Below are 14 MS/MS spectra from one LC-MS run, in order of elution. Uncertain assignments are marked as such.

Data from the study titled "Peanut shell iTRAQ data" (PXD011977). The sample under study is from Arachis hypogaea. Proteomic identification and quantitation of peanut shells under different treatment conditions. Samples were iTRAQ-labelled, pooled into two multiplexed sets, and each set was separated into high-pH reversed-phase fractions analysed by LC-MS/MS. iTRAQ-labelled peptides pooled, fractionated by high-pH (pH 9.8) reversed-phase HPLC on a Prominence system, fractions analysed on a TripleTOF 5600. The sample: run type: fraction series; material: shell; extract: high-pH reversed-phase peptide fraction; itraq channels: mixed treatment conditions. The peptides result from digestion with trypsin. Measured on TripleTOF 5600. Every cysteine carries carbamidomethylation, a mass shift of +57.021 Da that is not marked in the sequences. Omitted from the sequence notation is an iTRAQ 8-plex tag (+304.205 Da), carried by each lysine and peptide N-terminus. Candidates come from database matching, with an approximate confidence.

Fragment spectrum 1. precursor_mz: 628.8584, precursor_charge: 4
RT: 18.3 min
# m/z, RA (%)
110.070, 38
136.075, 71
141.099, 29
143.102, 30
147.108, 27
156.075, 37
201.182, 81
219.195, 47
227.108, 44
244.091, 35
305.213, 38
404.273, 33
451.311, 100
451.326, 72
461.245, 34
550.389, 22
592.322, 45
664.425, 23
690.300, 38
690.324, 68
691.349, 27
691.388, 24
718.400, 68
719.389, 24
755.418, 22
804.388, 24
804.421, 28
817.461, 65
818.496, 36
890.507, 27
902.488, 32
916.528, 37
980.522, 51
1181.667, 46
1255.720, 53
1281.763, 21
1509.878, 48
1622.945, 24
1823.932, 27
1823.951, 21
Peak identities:
| m/z | ion |
|---|---|
| 451.311 | y1 |
| 550.389 | y2 |
| 664.425 | y3 |
| 890.507 | y5 |
| 592.322 | b3 |
| 691.388 | b4 |
| 1281.763 | b7 |
| 1509.878 | b9 |
| 755.418 | b9++ |
| 1622.945 | b10 |
| 916.528 | b12-NH3++ |
| 305.213 | tag ion |
Ranked matches:
1. TADVTGKVELPENVK (secure)
PTMs: only the fixed ones
Elemental formula: C90[13C]21H190N27[15N]3O34
Precursor neutral mass: 2511.404 Da

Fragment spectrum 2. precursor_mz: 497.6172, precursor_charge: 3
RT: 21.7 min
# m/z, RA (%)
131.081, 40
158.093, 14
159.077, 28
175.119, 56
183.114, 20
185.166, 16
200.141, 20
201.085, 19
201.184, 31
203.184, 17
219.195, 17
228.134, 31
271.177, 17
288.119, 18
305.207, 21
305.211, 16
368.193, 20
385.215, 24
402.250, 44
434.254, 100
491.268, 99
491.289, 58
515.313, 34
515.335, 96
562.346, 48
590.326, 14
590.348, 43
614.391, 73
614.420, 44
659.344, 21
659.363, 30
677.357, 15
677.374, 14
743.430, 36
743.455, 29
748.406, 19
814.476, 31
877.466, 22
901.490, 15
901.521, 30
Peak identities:
| m/z | ion |
|---|---|
| 175.119 | y1 |
| 402.250 | y3 |
| 515.335 | y4 |
| 614.391 | y5 |
| 743.430 | y6 |
| 814.476 | y7 |
| 901.521 | y8 |
| 434.254 | b1 |
| 491.268 | b2 |
| 590.348 | b3 |
| 677.374 | b4 |
| 748.406 | b5 |
| 877.466 | b6 |
| 158.093 | y1-NH3 |
| 271.177 | y2-NH3 |
| 385.215 | y3-NH3 |
| 659.363 | b4-H2O |
| 562.346 | a3 |
| 131.081 | SA-CO internal |
| 159.077 | SA internal |
| 200.141 | IN-CO internal |
| 201.085 | AE internal |
| 228.134 | IN internal |
| 288.119 | SAE internal |
| 305.211 | tag ion |
Ranked matches:
1. EGVSAEVINLR (secure)
PTMs: only the fixed ones
Elemental formula: C57[13C]7H111N18[15N]O21
Precursor neutral mass: 1489.830 Da

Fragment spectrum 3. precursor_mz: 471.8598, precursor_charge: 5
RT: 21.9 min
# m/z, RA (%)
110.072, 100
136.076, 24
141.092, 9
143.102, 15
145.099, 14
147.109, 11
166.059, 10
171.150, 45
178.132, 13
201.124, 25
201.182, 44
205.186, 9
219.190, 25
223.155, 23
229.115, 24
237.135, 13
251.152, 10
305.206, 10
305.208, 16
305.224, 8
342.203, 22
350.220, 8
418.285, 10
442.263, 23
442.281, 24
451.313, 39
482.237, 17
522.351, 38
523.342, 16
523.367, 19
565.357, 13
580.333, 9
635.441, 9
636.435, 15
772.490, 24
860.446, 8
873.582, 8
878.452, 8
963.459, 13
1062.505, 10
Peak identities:
| m/z | ion |
|---|---|
| 451.313 | y1 |
| 565.357 | y2 |
| 442.263 | b1 |
| 963.459 | b6 |
| 482.237 | b6++ |
| 1062.505 | b7 |
| 110.072 | immonium H |
| 136.076 | immonium Y |
| 305.208 | tag ion |
Ranked matches:
1. HMEGFGVHTYTLLNK (probable)
PTMs: only the fixed ones
Elemental formula: C93[13C]14H167N27[15N]2O28S
Precursor neutral mass: 2354.263 Da

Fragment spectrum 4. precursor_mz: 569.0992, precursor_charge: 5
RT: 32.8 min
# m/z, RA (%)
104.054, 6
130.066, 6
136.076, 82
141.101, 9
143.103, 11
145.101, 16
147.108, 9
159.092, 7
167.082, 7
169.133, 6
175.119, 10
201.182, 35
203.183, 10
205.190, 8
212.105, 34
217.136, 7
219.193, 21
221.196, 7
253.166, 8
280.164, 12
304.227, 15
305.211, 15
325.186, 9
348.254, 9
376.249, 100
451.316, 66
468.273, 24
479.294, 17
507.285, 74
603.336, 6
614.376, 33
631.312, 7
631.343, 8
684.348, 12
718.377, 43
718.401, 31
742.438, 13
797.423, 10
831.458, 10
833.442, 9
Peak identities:
| m/z | ion |
|---|---|
| 451.316 | y1 |
| 614.376 | y2 |
| 742.438 | y4 |
| 376.249 | b1 |
| 507.285 | b2 |
| 718.377 | b4 |
| 831.458 | b5 |
| 348.254 | a1 |
| 479.294 | a2 |
| 212.105 | PN internal |
| 325.186 | PNI internal |
| 104.054 | immonium M |
| 136.076 | immonium Y |
| 305.211 | tag ion |
Ranked matches:
1. AMPNILMLRPADGNETAGAYK (probable)
PTMs: only the fixed ones
Elemental formula: C110[13C]14H205N33[15N]2O36S2
Precursor neutral mass: 2840.460 Da

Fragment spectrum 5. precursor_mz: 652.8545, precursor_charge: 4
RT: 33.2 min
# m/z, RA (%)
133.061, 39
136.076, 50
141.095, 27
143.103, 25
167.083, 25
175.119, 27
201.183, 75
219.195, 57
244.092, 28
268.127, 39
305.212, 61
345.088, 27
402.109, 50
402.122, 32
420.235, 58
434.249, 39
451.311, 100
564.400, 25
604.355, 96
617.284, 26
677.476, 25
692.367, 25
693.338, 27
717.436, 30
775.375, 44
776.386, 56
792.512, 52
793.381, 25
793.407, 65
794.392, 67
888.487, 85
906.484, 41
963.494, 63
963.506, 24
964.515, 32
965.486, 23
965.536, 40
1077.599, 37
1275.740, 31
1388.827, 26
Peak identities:
| m/z | ion |
|---|---|
| 175.119 | y1 |
| 1275.740 | y8 |
| 1388.827 | y9 |
| 434.249 | b1 |
| 604.355 | b3 |
| 717.436 | b4 |
| 305.212 | tag ion |
Ranked matches:
1. ELGITSDEALSLEELPKR (uncertain)
2. ELGITSDEALSLEEIPKR (uncertain)
Precursor neutral mass: 2607.389 Da

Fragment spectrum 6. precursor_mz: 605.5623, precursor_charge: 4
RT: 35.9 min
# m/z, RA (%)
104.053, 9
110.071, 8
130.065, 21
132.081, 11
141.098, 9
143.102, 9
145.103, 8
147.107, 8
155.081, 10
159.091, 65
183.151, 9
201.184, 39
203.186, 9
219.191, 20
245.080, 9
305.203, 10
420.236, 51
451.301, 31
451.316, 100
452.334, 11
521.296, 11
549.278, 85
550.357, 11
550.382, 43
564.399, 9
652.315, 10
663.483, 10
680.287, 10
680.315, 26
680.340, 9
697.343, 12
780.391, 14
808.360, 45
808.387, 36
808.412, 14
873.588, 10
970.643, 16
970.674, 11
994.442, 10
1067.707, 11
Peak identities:
| m/z | ion |
|---|---|
| 451.316 | y1 |
| 550.382 | y2 |
| 663.483 | y3 |
| 873.588 | y5 |
| 970.674 | y6 |
| 1067.707 | y7 |
| 420.236 | b1 |
| 549.278 | b2 |
| 680.315 | b3 |
| 808.387 | b4 |
| 994.442 | b5 |
| 521.296 | a2 |
| 652.315 | a3 |
| 780.391 | a4 |
| 155.081 | GP internal |
| 245.080 | DE internal |
| 104.053 | immonium M |
| 159.091 | immonium W |
Ranked matches:
1. DEMQWGDEGPPPLLVK (secure)
PTMs: only the fixed ones
Elemental formula: C95[13C]14H171N25[15N]2O32S
Precursor neutral mass: 2418.220 Da

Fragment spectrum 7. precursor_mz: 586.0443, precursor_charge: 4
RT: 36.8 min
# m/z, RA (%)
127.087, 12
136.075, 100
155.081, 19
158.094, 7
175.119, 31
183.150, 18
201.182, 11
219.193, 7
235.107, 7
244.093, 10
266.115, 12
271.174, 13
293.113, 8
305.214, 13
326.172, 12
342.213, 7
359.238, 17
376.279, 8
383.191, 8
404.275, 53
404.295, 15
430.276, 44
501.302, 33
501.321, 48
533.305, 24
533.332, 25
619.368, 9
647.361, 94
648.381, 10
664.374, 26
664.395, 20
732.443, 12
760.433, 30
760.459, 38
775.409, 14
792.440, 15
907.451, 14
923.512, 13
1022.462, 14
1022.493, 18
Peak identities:
| m/z | ion |
|---|---|
| 175.119 | y1 |
| 359.238 | y3 |
| 430.276 | y4 |
| 501.321 | y5 |
| 664.374 | y6 |
| 792.440 | y7 |
| 907.451 | y8 |
| 1022.493 | y9 |
| 404.275 | b1 |
| 533.332 | b2 |
| 647.361 | b3 |
| 760.459 | b4 |
| 923.512 | b5 |
| 158.094 | y1-NH3 |
| 271.174 | y2-NH3 |
| 342.213 | y3-NH3 |
| 775.409 | y7-NH3 |
| 376.279 | a1 |
| 619.368 | a3 |
| 127.087 | GP-CO internal |
| 155.081 | GP internal |
| 235.107 | YA internal |
| 244.093 | EN internal |
| 293.113 | YE internal |
| 326.172 | PLD internal |
| 383.191 | GPLD internal |
| 136.075 | immonium Y |
| 305.214 | tag ion |
Ranked matches:
1. VENLYEGPLDDQYAAAIR (secure)
PTMs: only the fixed ones
Elemental formula: C97[13C]7H161N26[15N]O34
Precursor neutral mass: 2340.148 Da

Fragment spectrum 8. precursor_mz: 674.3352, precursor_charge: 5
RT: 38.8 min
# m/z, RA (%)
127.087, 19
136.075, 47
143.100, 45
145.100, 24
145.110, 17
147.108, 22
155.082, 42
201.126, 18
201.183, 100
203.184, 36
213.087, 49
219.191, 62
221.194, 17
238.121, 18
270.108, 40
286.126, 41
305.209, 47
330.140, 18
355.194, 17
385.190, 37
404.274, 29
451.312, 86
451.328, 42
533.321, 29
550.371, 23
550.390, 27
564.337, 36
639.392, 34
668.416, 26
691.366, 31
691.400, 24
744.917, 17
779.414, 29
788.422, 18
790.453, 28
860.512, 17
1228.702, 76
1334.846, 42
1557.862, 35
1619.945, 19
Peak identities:
| m/z | ion |
|---|---|
| 451.312 | y1 |
| 639.392 | y3 |
| 564.337 | b5++ |
| 1228.702 | b6 |
| 744.917 | b8++ |
| 788.422 | b9++ |
| 1557.862 | b9-H2O |
| 779.414 | b9-H2O++ |
| 270.108 | GPD internal |
| 136.075 | immonium Y |
| 305.209 | tag ion |
Ranked matches:
1. KFGGETPYSIMFGPDICGYSTK (probable)
PTMs: only the fixed ones
Elemental formula: C132[13C]21H235N34[15N]3O43S2
Precursor neutral mass: 3366.640 Da

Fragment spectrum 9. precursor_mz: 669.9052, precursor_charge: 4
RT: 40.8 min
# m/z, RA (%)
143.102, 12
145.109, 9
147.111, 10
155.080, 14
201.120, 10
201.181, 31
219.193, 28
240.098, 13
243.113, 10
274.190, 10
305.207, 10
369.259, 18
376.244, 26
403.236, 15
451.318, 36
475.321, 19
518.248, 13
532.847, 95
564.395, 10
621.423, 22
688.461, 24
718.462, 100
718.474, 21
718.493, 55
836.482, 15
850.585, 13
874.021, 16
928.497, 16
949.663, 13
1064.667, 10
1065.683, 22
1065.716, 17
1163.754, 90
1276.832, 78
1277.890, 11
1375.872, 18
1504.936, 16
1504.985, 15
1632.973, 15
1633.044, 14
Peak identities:
| m/z | ion |
|---|---|
| 451.318 | y1 |
| 564.395 | y2 |
| 621.423 | y3 |
| 718.474 | y4 |
| 369.259 | b1++ |
| 850.585 | b2 |
| 949.663 | b3 |
| 475.321 | b3++ |
| 1064.667 | b4 |
| 532.847 | b4++ |
| 1163.754 | b5 |
| 1276.832 | b6 |
| 1375.872 | b7 |
| 688.461 | b7++ |
| 1504.936 | b8 |
| 1633.044 | b9 |
| 874.021 | b10++ |
| 274.190 | y2-NH3++ |
| 155.080 | PG internal |
| 305.207 | tag ion |
Ranked matches:
1. KIVDVLVEQNIVPGIK (secure)
PTMs: only the fixed ones
Elemental formula: C102[13C]21H214N29[15N]3O32
Precursor neutral mass: 2675.592 Da

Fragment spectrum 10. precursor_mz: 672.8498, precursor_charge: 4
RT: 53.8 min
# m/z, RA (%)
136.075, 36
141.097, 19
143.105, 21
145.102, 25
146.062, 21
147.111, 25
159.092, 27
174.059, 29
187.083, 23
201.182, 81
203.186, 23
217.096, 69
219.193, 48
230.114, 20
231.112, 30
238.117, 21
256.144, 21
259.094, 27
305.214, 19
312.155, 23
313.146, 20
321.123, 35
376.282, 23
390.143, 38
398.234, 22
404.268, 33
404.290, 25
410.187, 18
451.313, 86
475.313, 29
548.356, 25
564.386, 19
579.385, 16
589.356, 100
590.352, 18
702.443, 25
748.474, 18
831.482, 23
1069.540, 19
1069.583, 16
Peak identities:
| m/z | ion |
|---|---|
| 451.313 | y1 |
| 475.313 | b2 |
| 589.356 | b3 |
| 702.443 | b4 |
| 831.482 | b5 |
| 376.282 | a1 |
| 305.214 | tag ion |
| 590.352 | b3 isotope |
Ranked matches:
1. VANIESGGEFTVSSAEEIIK (probable)
PTMs: only the fixed ones
Elemental formula: C104[13C]14H194N28[15N]2O40
Precursor neutral mass: 2687.370 Da

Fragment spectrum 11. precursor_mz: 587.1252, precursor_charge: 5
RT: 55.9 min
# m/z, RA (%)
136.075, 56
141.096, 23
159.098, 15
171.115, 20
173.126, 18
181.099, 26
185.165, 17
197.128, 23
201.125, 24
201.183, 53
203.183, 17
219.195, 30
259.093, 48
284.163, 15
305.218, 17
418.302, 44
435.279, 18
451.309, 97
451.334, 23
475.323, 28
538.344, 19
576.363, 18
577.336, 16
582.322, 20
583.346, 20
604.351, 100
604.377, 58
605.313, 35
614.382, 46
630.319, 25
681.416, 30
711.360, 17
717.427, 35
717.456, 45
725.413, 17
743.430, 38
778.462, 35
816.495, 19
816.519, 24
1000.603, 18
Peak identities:
| m/z | ion |
|---|---|
| 451.309 | y1 |
| 614.382 | y2 |
| 743.430 | y3 |
| 418.302 | b1 |
| 475.323 | b2 |
| 604.351 | b3 |
| 717.456 | b4 |
| 816.519 | b5 |
| 725.413 | y3-H2O |
| 577.336 | y7-H2O++ |
| 1000.603 | b7-H2O |
| 576.363 | a3 |
| 171.115 | IG internal |
| 173.126 | VT-CO internal |
| 201.125 | VT internal |
| 136.075 | immonium Y |
| 305.218 | tag ion |
Ranked matches:
1. LGEIVTTIPTIGFNVETVEYK (probable)
PTMs: only the fixed ones
Elemental formula: C121[13C]14H219N29[15N]2O40
Precursor neutral mass: 2930.590 Da

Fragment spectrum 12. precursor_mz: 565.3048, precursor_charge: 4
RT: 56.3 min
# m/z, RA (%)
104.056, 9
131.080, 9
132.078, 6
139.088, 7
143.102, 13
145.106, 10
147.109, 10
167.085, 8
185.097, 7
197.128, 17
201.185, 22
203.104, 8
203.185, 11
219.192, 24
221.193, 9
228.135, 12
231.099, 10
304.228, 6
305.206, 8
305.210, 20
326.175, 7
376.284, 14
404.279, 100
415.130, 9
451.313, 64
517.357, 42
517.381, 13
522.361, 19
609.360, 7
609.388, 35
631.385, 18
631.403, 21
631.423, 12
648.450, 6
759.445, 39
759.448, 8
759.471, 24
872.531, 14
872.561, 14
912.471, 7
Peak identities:
| m/z | ion |
|---|---|
| 451.313 | y1 |
| 522.361 | y2 |
| 609.388 | y3 |
| 305.206 | y3++ |
| 912.471 | y6 |
| 404.279 | b1 |
| 517.357 | b2 |
| 631.403 | b3 |
| 759.471 | b4 |
| 872.561 | b5 |
| 376.284 | a1 |
| 203.104 | TE-CO internal |
| 228.135 | LN internal |
| 231.099 | TE internal |
| 305.210 | tag ion |
Ranked matches:
1. VLNQLLTEMDGMSAK (secure)
PTMs: only the fixed ones
Elemental formula: C83[13C]14H168N24[15N]2O30S2
Precursor neutral mass: 2257.190 Da

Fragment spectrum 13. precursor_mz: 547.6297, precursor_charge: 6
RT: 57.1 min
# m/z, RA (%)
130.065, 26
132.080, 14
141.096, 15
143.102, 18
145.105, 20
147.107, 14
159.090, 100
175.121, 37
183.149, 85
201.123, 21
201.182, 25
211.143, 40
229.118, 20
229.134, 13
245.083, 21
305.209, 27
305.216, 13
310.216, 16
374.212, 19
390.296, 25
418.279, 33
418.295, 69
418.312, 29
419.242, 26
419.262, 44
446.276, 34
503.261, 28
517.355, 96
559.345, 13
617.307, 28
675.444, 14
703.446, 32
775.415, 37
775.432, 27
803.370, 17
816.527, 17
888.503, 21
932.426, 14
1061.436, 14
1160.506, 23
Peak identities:
| m/z | ion |
|---|---|
| 175.121 | y1 |
| 446.276 | y4 |
| 419.262 | b1 |
| 775.432 | b4 |
| 888.503 | b5 |
| 229.134 | y2-NH3 |
| 305.216 | tag ion |
Ranked matches:
1. NLQDIIAILGMDELSEDDKLTVAR (probable)
PTMs: only the fixed ones
Elemental formula: C128[13C]14H242N36[15N]2O47S
Precursor neutral mass: 3279.735 Da
Apparently also in the isolation window: IVWIPIVEEWNEQAR (4+), giving y3 374.212, y4 503.261, y5 617.307, b3 703.446, b4 816.527, y7 932.426

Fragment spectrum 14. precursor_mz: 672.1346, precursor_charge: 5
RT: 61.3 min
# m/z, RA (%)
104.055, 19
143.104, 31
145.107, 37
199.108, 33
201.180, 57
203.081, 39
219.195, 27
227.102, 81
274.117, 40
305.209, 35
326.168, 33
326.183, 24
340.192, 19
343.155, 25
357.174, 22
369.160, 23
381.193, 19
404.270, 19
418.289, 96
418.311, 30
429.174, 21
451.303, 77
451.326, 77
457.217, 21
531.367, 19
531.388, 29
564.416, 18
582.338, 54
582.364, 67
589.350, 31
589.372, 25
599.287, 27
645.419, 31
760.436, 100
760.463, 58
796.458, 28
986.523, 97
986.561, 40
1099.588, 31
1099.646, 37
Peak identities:
| m/z | ion |
|---|---|
| 451.326 | y1 |
| 582.364 | y2 |
| 796.458 | y4 |
| 418.311 | b1 |
| 531.388 | b2 |
| 645.419 | b3 |
| 760.463 | b4 |
| 986.561 | b6 |
| 1099.646 | b7 |
| 340.192 | PEL internal |
| 429.174 | SDPE internal |
| 457.217 | PEVM internal |
| 599.287 | PEVMAA internal |
| 104.055 | immonium M |
Ranked matches:
1. ILNDPELMAAFSDPEVMAALQDVMK (probable)
PTMs: only the fixed ones
Elemental formula: C134[13C]14H242N34[15N]2O45S3
Precursor neutral mass: 3355.637 Da